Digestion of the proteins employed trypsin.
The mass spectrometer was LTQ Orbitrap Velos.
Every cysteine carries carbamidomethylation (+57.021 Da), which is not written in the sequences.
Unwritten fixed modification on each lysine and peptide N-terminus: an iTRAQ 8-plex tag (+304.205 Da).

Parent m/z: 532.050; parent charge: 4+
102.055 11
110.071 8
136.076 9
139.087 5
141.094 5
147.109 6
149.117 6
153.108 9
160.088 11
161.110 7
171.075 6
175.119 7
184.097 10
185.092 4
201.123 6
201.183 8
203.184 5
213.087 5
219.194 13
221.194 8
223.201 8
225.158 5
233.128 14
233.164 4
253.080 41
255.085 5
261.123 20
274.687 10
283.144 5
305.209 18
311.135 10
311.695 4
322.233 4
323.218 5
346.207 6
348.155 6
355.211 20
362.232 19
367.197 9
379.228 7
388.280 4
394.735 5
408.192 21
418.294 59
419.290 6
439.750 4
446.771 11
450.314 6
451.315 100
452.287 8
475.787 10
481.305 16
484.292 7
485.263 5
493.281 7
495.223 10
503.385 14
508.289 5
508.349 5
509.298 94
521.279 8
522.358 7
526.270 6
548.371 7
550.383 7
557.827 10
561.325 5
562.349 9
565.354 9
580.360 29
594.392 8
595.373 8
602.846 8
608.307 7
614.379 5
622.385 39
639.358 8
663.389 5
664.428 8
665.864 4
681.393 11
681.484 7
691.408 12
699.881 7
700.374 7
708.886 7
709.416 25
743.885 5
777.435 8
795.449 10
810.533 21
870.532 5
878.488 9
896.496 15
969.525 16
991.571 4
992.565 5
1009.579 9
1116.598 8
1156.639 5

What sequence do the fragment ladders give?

The neutral mass is 2124.171 Da for the 4+ precursor at m/z 532.050.

y series, C-terminal residue first, counted from water plus a proton (19.018):
y1 451.315: +432.297 = K(+304.21)
y2 580.360: +129.045 = E
y4 795.449: +215.089 = a gap, perhaps N + T, or Q + S
y5 896.496: +101.047 = T
y6 1009.579: +113.083 = L/I
y7 1156.639: +147.060 = F
Interval from the last y ion to the full peptide (MH+): 968.54 = an open gap

The b ions, taken from the N-terminus, build up from a proton (1.007):
b1 362.232: +361.225 = G with the terminal +304.21
b2 509.298: +147.066 = F
b3 622.385: +113.087 = L/I
b4 709.416: +87.031 = S
b6 969.525: +260.109 = a gap, perhaps L/I + M(+15.99), or P + Y
b7 1116.598: +147.073 = F

Result: GFLS[260.109]FLT[215.089]EK, incomplete where a mass is shown. Read L as L or I.

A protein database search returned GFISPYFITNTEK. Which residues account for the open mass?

260.109 = PY (calculated 260.116)
215.089 = NT (calculated 215.091)
The whole peptide comes to 2124.172 Da, against 2124.171 measured.

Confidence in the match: 0.99
Peak annotations: y1 at 451.32; b2 at 509.30; b3 at 622.39; y2 at 580.36; b4 at 709.42; internal PYF at 408.19; internal PY at 261.12; b1 at 362.23; tag ion at 305.21; a2 at 481.31; b6 at 969.53; y5 at 896.50; internal PY-CO at 233.13; b4-H2O at 691.41; immonium E at 102.06; internal YF at 311.14; internal SPYF at 495.22; y4 at 795.45; immonium Y at 136.08; y2-H2O at 562.35; y6 at 1009.58; y5-H2O at 878.49; b7 at 1116.60; a3 at 594.39; y4-H2O at 777.44; y9-H2O++ at 699.88; y9-NH3++ at 700.37; y9++ at 708.89; internal SPY at 348.16; internal IS at 201.12; y7 at 1156.64; internal YF-CO at 283.14; y3-H2O at 663.39; y10-NH3++ at 743.89; y5-H2O++ at 439.75; y6-H2O at 991.57; internal SP at 185.09